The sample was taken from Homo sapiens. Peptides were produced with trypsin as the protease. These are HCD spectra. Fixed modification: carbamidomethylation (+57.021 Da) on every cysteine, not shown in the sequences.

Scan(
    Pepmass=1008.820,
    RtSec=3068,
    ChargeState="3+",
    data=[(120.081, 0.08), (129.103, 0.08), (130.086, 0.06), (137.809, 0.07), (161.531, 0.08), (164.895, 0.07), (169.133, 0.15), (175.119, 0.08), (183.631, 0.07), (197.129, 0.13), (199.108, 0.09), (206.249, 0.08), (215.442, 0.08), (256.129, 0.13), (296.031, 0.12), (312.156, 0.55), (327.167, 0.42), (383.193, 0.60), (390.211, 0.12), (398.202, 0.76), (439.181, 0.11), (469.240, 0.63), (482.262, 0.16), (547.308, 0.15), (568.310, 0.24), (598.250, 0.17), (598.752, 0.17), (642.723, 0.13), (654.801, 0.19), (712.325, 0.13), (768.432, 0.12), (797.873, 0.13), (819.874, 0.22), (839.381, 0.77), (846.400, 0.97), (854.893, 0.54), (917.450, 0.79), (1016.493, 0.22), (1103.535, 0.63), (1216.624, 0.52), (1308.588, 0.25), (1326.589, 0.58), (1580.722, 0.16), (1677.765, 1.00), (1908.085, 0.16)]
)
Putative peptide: ESGGHHYVNMTLPVDAVISVAPEETWGK selected as M+1 [0.90]
Mods: none; Theoretical neutral mass: 3022.4495 Da; Backbone bonds with an ion: 9 of 27; Observed mass: 3023.438 Da (M+1 peak); Residues whose order the peaks leave open: E1-L12, V14-A16, P22-T25, W26-K28
Marked peaks: 390.211 = y3 | 846.400 = y7 | 917.450 = y8 | 1016.493 = y9 | 1103.535 = y10 | 1216.624 = y11 | 1326.589 = b12 | 712.325 = b13^2+ | 854.893 = b16^2+ | 129.103 = y1-18 | 130.086 = y1-17 | 598.250 = b11-18^2+ | 598.752 = b11-17^2+ | 1308.588 = b12-18 | 654.801 = b12-18^2+ | 169.133 = PV-28 internal | 197.129 = PV internal | 312.156 = PVD internal | 383.193 = PVDA internal | 482.262 = PVDAV internal